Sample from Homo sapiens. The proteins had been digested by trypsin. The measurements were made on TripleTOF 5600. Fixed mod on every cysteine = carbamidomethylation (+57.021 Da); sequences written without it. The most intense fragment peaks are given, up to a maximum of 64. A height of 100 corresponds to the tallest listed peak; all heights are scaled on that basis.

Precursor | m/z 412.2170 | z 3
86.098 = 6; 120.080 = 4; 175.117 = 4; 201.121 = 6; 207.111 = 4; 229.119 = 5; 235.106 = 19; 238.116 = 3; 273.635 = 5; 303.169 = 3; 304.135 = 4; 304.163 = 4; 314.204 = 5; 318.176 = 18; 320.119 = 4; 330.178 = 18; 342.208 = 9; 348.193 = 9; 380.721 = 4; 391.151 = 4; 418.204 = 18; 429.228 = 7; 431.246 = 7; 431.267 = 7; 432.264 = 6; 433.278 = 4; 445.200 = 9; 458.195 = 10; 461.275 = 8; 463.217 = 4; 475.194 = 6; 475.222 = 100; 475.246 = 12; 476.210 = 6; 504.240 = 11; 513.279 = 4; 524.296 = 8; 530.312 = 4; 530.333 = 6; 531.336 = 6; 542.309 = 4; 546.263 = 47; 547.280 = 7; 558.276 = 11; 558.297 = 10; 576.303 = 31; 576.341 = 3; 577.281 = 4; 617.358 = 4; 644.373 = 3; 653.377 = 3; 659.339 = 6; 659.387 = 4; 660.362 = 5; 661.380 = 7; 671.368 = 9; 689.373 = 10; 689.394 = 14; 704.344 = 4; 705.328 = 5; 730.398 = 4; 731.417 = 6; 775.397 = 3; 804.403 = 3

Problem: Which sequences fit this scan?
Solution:
  FSLIDLAGNER: high, 99%

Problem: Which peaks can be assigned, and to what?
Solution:
* 175.117 = y1
* 304.163 = y2
* 418.204 = y3
* 475.222 = y4
* 238.116 = y4++
* 546.263 = y5
* 273.635 = y5++
* 659.339 = y6
* 330.178 = y6++
* 235.106 = b2
* 348.193 = b3
* 461.275 = b4
* 576.303 = b5
* 689.394 = b6
* 458.195 = y4-NH3
* 558.297 = b5-H2O
* 671.368 = b6-H2O
* 207.111 = a2
* 433.278 = a4
* 229.119 = int ID
* 86.098 = Imm-L/I
* 120.080 = Imm-F

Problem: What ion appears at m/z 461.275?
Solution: Ion: b4. m/z: 461.275. Corresponds to the first 4 residues (FSLI), charge 1+.

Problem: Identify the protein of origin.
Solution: Kinesin-like protein KIF2A (KIF2A, O00139), residues 453 to 463.

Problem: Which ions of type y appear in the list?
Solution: y1, y2, y3, y4, y5 and y6.